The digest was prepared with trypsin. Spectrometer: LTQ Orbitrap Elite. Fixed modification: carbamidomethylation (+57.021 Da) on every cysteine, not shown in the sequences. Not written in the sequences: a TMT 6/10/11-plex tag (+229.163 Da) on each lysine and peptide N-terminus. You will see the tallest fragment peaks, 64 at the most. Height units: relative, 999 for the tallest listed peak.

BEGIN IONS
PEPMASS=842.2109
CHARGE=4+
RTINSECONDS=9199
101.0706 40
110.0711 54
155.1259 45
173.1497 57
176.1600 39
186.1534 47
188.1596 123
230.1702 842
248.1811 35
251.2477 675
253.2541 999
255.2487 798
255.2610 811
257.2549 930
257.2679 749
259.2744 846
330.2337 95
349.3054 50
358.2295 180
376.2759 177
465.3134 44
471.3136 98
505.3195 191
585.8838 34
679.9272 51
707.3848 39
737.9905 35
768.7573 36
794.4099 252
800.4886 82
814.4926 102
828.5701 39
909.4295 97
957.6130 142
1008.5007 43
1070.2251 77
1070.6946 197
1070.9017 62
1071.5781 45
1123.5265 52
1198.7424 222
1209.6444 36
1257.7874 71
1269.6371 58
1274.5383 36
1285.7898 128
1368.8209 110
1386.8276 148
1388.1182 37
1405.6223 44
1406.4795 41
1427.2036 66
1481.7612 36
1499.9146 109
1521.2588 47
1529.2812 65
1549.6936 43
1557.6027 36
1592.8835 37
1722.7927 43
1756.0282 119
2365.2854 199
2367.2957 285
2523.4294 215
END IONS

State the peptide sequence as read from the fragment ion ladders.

Taking the precursor at m/z 842.2109 with its charge of 4+, we get a neutral mass of 3364.814 Da.

The y ladder begins at 19.018 (water plus a proton) and is read from the C-terminus:
y1 376.2759: +357.2581 = K(+229.16)
y2 505.3195: +129.0436 = E
y4 707.3848: +202.0653 = a gap consistent with A + M, or D + S
y5 794.4099: +87.0251 = S
y6 909.4295: +115.0196 = D
y7 1008.5007: +99.0712 = V
y8 1123.5265: +115.0258 = D
Step from the final y ion to the whole peptide (MH+): 2242.30 = residues left unassigned

From a start of one proton (1.007), the b ions read from the N-terminal end:
b1 358.2295: +357.2222 = Q with the terminal +229.16
b2 471.3136: +113.0841 = L/I
b3 828.5701: +357.2565 = K(+229.16)
b4 957.6130: +129.0429 = E
b5 1070.6946: +113.0816 = L/I
b6 1198.7424: +128.0478 = Q
b7 1285.7898: +87.0474 = S
b8 1386.8276: +101.0378 = T
b9 1499.9146: +113.0870 = L/I
b11 1756.0282: +256.1136 = possibly Q + Q

Given the precursor mass, the b ion at 1756.0282 and the y ion at 1123.5265 break bonds that are 487.27 apart: residues left unassigned

Partial sequence: QLKELQSTL[gap 256.1136][gap 487.27]DVDS[gap 202.0653]EK. Read L as L or I.

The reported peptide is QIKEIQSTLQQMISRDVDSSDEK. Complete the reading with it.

QQ weighs 256.117, for the gap of 256.1136.
MISR weighs 487.258, for the gap of 487.27.
SD weighs 202.059, for the gap of 202.0653.
The whole peptide comes to 3364.812 Da, against 3364.814 measured.

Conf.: very high, 99%
Marked peaks:
| m/z | ion |
|---|---|
| 101.0706 | imm Q |
| 230.1702 | tag ion |
| 330.2337 | a1 |
| 358.2295 | b1 |
| 376.2759 | y1 |
| 471.3136 | b2 |
| 505.3195 | y2 |
| 707.3848 | y4 |
| 794.4099 | y5 |
| 814.4926 | b10++ |
| 828.5701 | b3 |
| 909.4295 | y6 |
| 957.6130 | b4 |
| 1008.5007 | y7 |
| 1070.6946 | b5 |
| 1123.5265 | y8 |
| 1198.7424 | b6 |
| 1257.7874 | a7 |
| 1269.6371 | y20++ |
| 1285.7898 | b7 |
| 1368.8209 | b8-H2O |
| 1386.8276 | b8 |
| 1499.9146 | b9 |
| 1756.0282 | b11 |